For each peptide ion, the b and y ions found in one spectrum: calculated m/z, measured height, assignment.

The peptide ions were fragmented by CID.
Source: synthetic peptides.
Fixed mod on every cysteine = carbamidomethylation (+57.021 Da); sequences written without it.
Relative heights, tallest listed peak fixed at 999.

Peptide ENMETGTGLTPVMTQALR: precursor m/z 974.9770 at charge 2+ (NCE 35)
    (359.240,20) "y3"
    (487.299,40) "y4"
    (504.176,20) "b4"
    (588.346,100) "y5"
    (605.224,20) "b5"
    (644.358,20) "y12 2+"
    (662.245,10) "b6"
    (719.387,130) "y6"
    (723.393,20) "y14 2+"
    (763.293,40) "b7"
    (787.914,20) "y15 2+"
    (818.455,10) "y7"
    (820.314,20) "b8"
    (853.434,40) "y16 2+"
    (915.508,999) "y8"
    (933.398,120) "b9"
    (1016.556,769) "y9"
    (1034.446,140) "b10"
    (1129.640,80) "y10"
    (1131.499,20) "b11"
    (1186.661,230) "y11"
    (1230.567,30) "b12"
    (1287.709,60) "y12"
    (1344.730,130) "y13"
    (1361.608,30) "b13"
    (1445.778,90) "y14"
    (1574.821,20) "y15"
    (1774.835,20) "b17"

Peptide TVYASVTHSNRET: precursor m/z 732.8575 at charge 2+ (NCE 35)
    (364.187,80) "b3"
    (372.175,20) "y6 2+"
    (405.209,40) "y3"
    (422.699,30) "y7 2+"
    (435.224,50) "b4"
    (472.233,20) "y8 2+"
    (515.749,100) "y9 2+"
    (519.252,90) "y4"
    (522.256,30) "b5"
    (551.268,120) "y10 2+"
    (606.284,380) "y5"
    (608.807,200) "b11 2+"
    (621.324,20) "b6"
    (632.799,999) "y11 2+"
    (673.328,729) "b12 2+"
    (682.334,140) "y12 2+"
    (722.372,20) "b7"
    (743.343,370) "y6"
    (844.391,689) "y7"
    (859.431,70) "b8"
    (943.459,170) "y8"
    (946.463,70) "b9"
    (1030.491,360) "y9"
    (1060.506,20) "b10"
    (1101.528,150) "y10"
    (1264.592,150) "y11"

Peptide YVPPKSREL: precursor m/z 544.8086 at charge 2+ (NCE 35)
    (263.139,20) "b2"
    (365.216,30) "y6 2+"
    (413.743,999) "y7 2+"
    (729.425,30) "y6"
    (826.478,80) "y7"

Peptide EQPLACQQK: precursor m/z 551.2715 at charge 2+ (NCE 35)
    (258.108,120) "b2"
    (275.171,20) "y2"
    (282.134,10) "y4 2+"
    (403.230,60) "y3"
    (422.721,999) "y7 2+"
    (468.245,20) "b4"
    (486.750,50) "y8 2+"
    (539.282,80) "b5"
    (563.261,290) "y4"
    (634.298,280) "y5"
    (699.313,20) "b6"
    (747.382,20) "y6"
    (827.372,30) "b7"
    (844.435,579) "y7"
    (955.430,20) "b8"
    (972.493,10) "y8"

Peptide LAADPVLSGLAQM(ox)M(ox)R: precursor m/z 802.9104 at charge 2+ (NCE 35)
    (322.154,30) "y2"
    (371.193,170) "b4"
    (468.245,20) "b5"
    (469.190,180) "y3"
    (519.757,40) "y9 2+"
    (567.314,270) "b6"
    (569.291,10) "y10 2+"
    (597.248,430) "y4"
    (617.818,859) "y11 2+"
    (668.285,649) "y5"
    (675.331,170) "y12 2+"
    (680.398,599) "b7"
    (710.850,160) "y13 2+"
    (746.368,40) "y14 2+"
    (767.430,430) "b8"
    (781.370,170) "y6"
    (824.451,130) "b9"
    (838.391,749) "y7"
    (925.423,999) "y8"
    (937.535,340) "b10"
    (1008.572,260) "b11"
    (1038.507,500) "y9"
    (1136.631,160) "b12"
    (1137.575,120) "y10"
    (1234.628,569) "y11"
    (1283.666,50) "b13"
    (1349.655,40) "y12"
    (1420.692,20) "y13"
    (1430.702,40) "b14"

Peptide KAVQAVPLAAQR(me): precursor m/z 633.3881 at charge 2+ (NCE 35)
    (189.135,10) "y1"
    (200.139,10) "b2"
    (299.208,90) "b3"
    (388.230,20) "y3"
    (427.266,20) "b4"
    (459.267,30) "y4"
    (475.295,20) "b10 2+"
    (498.303,60) "b5"
    (533.822,20) "y10 2+"
    (569.341,60) "y11 2+"
    (572.352,20) "y5"
    (597.372,320) "b6"
    (669.404,999) "y6"
    (768.473,260) "y7"
    (807.509,10) "b8"
    (839.510,250) "y8"
    (878.546,20) "b9"
    (949.583,20) "b10"
    (967.568,170) "y9"
    (1066.637,90) "y10"
    (1077.641,30) "b11"
    (1137.674,90) "y11"

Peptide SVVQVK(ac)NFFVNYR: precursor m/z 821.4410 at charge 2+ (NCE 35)
    (286.176,50) "b3"
    (338.182,250) "y2"
    (342.208,40) "b6 2+"
    (399.229,30) "b7 2+"
    (414.235,150) "b4"
    (423.219,50) "y6 2+"
    (452.225,889) "y3"
    (472.764,60) "b8 2+"
    (480.240,110) "y7 2+"
    (513.303,220) "b5"
    (546.298,90) "b9 2+"
    (551.294,529) "y4"
    (565.293,40) "y8 2+"
    (595.832,30) "b10 2+"
    (614.827,90) "y9 2+"
    (652.854,60) "b11 2+"
    (678.857,360) "y10 2+"
    (683.409,300) "b6"
    (698.362,999) "y5"
    (728.391,989) "y11 2+"
    (734.385,60) "b12 2+"
    (777.925,410) "y12 2+"
    (797.452,390) "b7"
    (845.430,290) "y6"
    (944.520,410) "b8"
    (959.473,749) "y7"
    (1091.588,380) "b9"
    (1129.579,659) "y8"
    (1190.657,460) "b10"
    (1228.647,300) "y9"
    (1304.700,330) "b11"
    (1356.706,180) "y10"
    (1455.774,40) "y11"
    (1467.763,240) "b12"

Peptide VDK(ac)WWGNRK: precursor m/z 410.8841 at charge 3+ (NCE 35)
    (215.103,40) "b2"
    (237.643,10) "y4 2+"
    (330.682,20) "y5 2+"
    (385.208,30) "b3"
    (423.722,60) "y6 2+"
    (474.278,40) "y4"
    (508.775,519) "y7 2+"
    (566.288,999) "y8 2+"
    (571.287,30) "b4"
    (660.358,10) "y5"

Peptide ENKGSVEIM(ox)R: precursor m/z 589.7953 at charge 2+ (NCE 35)
    (175.119,110) "y1"
    (244.093,200) "b2"
    (258.624,20) "b5 2+"
    (308.158,10) "b6 2+"
    (322.154,240) "y2"
    (332.178,40) "y5 2+"
    (372.188,220) "b3"
    (372.680,60) "b7 2+"
    (404.205,50) "y7 2+"
    (429.209,100) "b4"
    (435.238,420) "y3"
    (468.253,320) "y8 2+"
    (502.740,30) "b9 2+"
    (516.241,120) "b5"
    (525.274,290) "y9 2+"
    (564.281,719) "y4"
    (615.310,80) "b6"
    (663.349,300) "y5"
    (744.352,120) "b7"
    (750.381,210) "y6"
    (807.403,999) "y7"
    (857.436,60) "b8"
    (935.498,70) "y8"
    (1004.472,40) "b9"
    (1049.541,110) "y9"

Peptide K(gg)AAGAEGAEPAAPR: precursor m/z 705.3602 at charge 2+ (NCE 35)
    (272.172,240) "y2"
    (314.182,160) "b2"
    (343.209,70) "y3"
    (350.175,10) "b7 2+"
    (385.219,240) "b3"
    (414.246,30) "y4"
    (442.241,60) "b4"
    (511.299,999) "y5"
    (513.278,250) "b5"
    (534.259,30) "b11 2+"
    (584.291,10) "y13 2+"
    (618.304,10) "b13 2+"
    (640.341,230) "y6"
    (642.321,220) "b6"
    (699.342,10) "b7"
    (711.378,30) "y7"
    (768.400,450) "y8"
    (770.379,190) "b8"
    (897.442,360) "y9"
    (899.422,599) "b9"
    (968.480,100) "y10"
    (1025.501,430) "y11"
    (1067.512,80) "b11"
    (1096.538,569) "y12"
    (1138.549,350) "b12"
    (1167.575,30) "y13"
    (1235.601,10) "b13"

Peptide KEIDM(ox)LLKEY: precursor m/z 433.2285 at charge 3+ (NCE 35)
    (182.081,384) "y1"
    (276.655,128) "y4 2+"
    (311.124,51) "y2"
    (317.149,435) "b5 2+"
    (333.197,179) "y5 2+"
    (371.229,51) "b3"
    (373.691,384) "b6 2+"
    (406.715,154) "y6 2+"
    (439.219,282) "y3"
    (464.228,999) "y7 2+"
    (486.256,128) "b4"
    (494.281,51) "b8 2+"
    (520.770,692) "y8 2+"
    (552.303,922) "y4"
    (558.802,666) "b9 2+"
    (585.292,51) "y9 2+"
    (633.291,435) "b5"
    (665.387,307) "y5"
    (746.375,154) "b6"

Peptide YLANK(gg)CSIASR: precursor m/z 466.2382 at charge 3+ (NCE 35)
    (175.119,30) "y1"
    (223.640,20) "y4 2+"
    (262.151,60) "y2"
    (267.156,20) "y5 2+"
    (277.155,160) "b2"
    (333.188,440) "y3"
    (347.171,50) "y6 2+"
    (348.192,90) "b3"
    (352.690,40) "b5 2+"
    (432.705,60) "b6 2+"
    (446.272,220) "y4"
    (476.221,20) "b7 2+"
    (525.261,120) "y8 2+"
    (532.763,50) "b8 2+"
    (533.304,290) "y5"
    (560.780,999) "y9 2+"
    (568.282,50) "b9 2+"
    (611.798,10) "b10 2+"
    (617.322,100) "y10 2+"
    (693.335,50) "y6"
    (704.373,140) "b5"
    (864.403,20) "b6"

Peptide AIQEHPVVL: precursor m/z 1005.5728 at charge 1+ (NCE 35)
    (427.292,50) "y4"
    (442.230,30) "b4"
    (564.350,50) "y5"
    (579.289,629) "b5"
    (676.341,60) "b6"
    (693.393,20) "y6"
    (775.410,300) "b7"
    (821.452,30) "y7"
    (874.478,999) "b8"

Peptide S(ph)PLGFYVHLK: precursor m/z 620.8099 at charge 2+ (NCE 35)
    (260.197,50) "y2"
    (265.058,20) "b2"
    (330.197,10) "y5 2+"
    (378.142,150) "b3"
    (397.256,120) "y3"
    (403.732,60) "y6 2+"
    (432.242,40) "y7 2+"
    (435.164,30) "b4"
    (488.784,999) "y8 2+"
    (491.215,20) "b8 2+"
    (496.324,100) "y4"
    (537.311,729) "y9 2+"
    (547.757,40) "b9 2+"
    (582.232,70) "b5"
    (659.388,210) "y5"
    (745.296,20) "b6"
    (806.456,120) "y6"
    (844.364,20) "b7"
    (863.477,689) "y7"
    (976.561,30) "y8"
    (981.423,70) "b8"
    (1094.507,70) "b9"